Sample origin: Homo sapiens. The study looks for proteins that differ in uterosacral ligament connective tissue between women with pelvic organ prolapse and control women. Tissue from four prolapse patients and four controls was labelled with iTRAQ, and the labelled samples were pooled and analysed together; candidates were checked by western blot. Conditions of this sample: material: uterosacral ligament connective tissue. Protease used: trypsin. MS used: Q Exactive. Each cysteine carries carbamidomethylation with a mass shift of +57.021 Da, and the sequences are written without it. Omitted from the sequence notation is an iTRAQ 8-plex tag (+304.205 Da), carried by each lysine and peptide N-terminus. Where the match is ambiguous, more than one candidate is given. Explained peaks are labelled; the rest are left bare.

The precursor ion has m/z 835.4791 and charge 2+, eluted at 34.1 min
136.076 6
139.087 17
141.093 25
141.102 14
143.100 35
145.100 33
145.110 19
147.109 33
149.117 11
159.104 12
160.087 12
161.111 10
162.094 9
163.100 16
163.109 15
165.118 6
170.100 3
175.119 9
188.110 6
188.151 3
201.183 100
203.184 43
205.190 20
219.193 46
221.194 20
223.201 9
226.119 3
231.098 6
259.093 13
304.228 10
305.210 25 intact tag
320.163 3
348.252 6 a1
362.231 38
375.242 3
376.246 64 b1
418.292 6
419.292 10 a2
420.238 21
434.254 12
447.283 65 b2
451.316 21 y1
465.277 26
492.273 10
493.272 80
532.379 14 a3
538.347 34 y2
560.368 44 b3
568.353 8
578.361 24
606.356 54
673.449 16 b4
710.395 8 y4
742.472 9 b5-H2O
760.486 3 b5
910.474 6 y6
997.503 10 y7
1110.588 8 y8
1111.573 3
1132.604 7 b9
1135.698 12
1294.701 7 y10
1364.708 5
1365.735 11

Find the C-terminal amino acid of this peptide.
Lysine, written K.

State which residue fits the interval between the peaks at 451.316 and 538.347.
The separation is 87.031, consistent with serine (S) at residue mass 87.032.

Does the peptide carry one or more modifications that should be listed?
Negative.

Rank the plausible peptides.
AAIISAEGDSK
Posterior probability: 99%

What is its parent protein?
Prohibitin 1 (PHB1, P35232), residues 209 to 219.

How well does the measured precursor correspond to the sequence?
That is an error of -4.3 ppm, since the calculated m/z is 835.4827.